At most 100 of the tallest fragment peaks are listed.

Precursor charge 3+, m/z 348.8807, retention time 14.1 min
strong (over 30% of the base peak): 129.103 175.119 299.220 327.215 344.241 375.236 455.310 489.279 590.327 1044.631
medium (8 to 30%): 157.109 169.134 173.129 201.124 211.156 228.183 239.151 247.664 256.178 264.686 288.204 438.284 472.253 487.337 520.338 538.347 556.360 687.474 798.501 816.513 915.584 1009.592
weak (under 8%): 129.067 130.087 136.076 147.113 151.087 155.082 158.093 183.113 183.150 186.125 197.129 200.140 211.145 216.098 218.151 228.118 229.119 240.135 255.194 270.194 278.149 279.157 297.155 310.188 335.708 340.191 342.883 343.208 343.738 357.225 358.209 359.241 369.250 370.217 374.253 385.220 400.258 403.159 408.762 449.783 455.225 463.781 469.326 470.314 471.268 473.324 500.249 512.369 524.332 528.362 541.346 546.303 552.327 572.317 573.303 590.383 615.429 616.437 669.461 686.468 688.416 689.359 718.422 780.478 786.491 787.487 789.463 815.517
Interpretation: RVAKTNSLR
Posterior probability: 99%
Alternative assignments: none in contention
Mass error: +0.3 ppm; Protein: Borealin (CDCA8, Q53HL2); Protein's organism: Homo sapiens; Neutral mass: 1043.620 Da; Order taken from the database: R1-V2
Peaks accounted for: y1-18 157.11 | y1-17 158.09 | SL-28 internal 173.13 | y1 175.12 | SL-18 internal 183.11 | AK internal 200.14 | SL internal 201.12 | TN internal 216.10 | a2 228.18 | b2-17 239.15 | b2 256.18 | y2-18 270.19 | y2 288.20 | a3 299.22 | b3-17 310.19 | b3 327.22 | b6^2 335.71 | precursor-17^3 343.21 | y3-18 357.23 | y3-17 358.21 | b7-18^2 370.22 | y3 375.24 | VAKT internal 400.26 | b4-17 438.28 | b4 455.31 | y4-18 471.27 | y4-17 472.25 | y4 489.28 | a5 528.36 | b5-18 538.35 | b5 556.36 | y5-18 572.32 | y5-17 573.30 | y5 590.33 | y6 718.42 | y7 789.46 | precursor 1044.63

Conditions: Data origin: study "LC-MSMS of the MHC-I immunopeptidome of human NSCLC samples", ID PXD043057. The sample analysed here came from Homo sapiens. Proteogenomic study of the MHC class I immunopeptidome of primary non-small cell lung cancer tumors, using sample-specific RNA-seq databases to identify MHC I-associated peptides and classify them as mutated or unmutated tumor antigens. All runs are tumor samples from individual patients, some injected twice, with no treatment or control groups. Sample details: material: lung tumor tissue; clinical group: non-small cell lung carcinoma; extract: MHC class I immunoprecipitation (W6/32), eluted peptides. The peptides were not produced by a protease digestion step. Instrument = orbitrap.